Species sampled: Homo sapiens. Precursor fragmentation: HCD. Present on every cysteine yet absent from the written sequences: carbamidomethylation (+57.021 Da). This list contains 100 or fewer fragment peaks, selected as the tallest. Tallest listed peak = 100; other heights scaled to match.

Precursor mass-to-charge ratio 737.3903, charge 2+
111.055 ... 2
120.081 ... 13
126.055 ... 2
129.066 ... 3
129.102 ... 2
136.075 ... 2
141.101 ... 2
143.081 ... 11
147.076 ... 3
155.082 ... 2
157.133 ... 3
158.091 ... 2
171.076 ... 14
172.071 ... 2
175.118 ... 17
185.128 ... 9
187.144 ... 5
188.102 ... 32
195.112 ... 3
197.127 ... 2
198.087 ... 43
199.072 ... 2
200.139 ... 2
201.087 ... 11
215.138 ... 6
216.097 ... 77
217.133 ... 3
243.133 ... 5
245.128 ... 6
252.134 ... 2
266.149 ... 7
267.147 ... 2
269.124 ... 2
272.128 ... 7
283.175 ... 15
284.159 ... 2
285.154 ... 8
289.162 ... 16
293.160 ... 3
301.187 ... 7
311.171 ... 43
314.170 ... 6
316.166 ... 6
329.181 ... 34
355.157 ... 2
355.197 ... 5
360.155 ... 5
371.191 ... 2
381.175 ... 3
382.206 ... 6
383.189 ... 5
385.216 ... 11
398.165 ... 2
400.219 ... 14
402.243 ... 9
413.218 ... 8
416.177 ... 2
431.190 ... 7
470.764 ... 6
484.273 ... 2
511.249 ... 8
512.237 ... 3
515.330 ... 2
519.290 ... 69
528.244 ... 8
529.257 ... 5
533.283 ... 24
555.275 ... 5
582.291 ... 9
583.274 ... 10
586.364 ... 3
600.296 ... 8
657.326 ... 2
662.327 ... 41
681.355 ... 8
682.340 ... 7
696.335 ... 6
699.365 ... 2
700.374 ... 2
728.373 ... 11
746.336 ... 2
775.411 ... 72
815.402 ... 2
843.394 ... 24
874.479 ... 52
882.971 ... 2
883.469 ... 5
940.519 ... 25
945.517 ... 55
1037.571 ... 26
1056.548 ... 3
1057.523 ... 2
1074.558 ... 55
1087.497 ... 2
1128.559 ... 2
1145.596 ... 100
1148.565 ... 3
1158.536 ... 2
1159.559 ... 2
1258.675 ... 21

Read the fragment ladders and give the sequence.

The precursor ion (m/z 737.3903, charge 2+) has a neutral mass of 1472.766 Da.

We read the y series from the C-terminus, starting from water plus a proton (19.018):
y1 175.118: +156.100 = R
y2 289.162: +114.044 = N
y3 402.243: +113.081 = L/I
y4 533.283: +131.040 = M
y5 662.327: +129.044 = E
y6 775.411: +113.084 = L/I
y7 874.479: +99.068 = V
y8 945.517: +71.038 = A
y9 1074.558: +129.041 = E
y10 1145.596: +71.038 = A
y11 1258.675: +113.079 = L/I
What is left from the last y ion to MH+: 215.10 = tentatively N + T, or Q + S, order unknown

b ions read from the N-terminal end; the starting point is a proton (1.007):
b2 216.097: +215.090 = tentatively N + T, or Q + S, order unknown
b3 329.181: +113.084 = L/I
b4 400.219: +71.038 = A
b5 529.257: +129.038 = E
b6 600.296: +71.039 = A
b7 699.365: +99.069 = V

Reading, N- to C-terminus: <gap 215.090>LAEAVLEMLNR (unresolved stretches are given as masses). Leu and Ile weigh the same, so both are written L.

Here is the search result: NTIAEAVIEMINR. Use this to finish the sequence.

- NT: calculated 215.091, observed 215.090
Its calculated mass is 1472.766 Da, and the precursor gives 1472.766.

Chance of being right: 0.99
Marked peaks: 157.133 = int. IA-CO, 158.091 = y1-NH3, 175.118 = y1, 185.128 = int. IA, 187.144 = int. TI-CO, 188.102 = a2, 197.127 = int. TI-H2O, 198.087 = b2-H2O, 199.072 = b2-NH3, 201.087 = int. AE, 215.138 = int. TI, 216.097 = b2, 243.133 = int. IE, 289.162 = y2, 301.187 = a3, 311.171 = b3-H2O, 314.170 = int. IAE, 329.181 = b3, 371.191 = int. AEAV, 382.206 = b4-H2O, 383.189 = b4-NH3, 385.216 = y3-NH3, 400.219 = b4, 402.243 = y3, 511.249 = b5-H2O, 512.237 = b5-NH3, 529.257 = b5, 533.283 = y4, 582.291 = b6-H2O, 583.274 = b6-NH3, 600.296 = b6, 662.327 = y5, 681.355 = b7-H2O, 682.340 = b7-NH3, 699.365 = b7, 775.411 = y6, 874.479 = y7, 945.517 = y8, 1056.548 = y9-H2O, 1057.523 = y9-NH3, 1074.558 = y9, 1128.559 = y10-NH3, 1145.596 = y10, 1258.675 = y11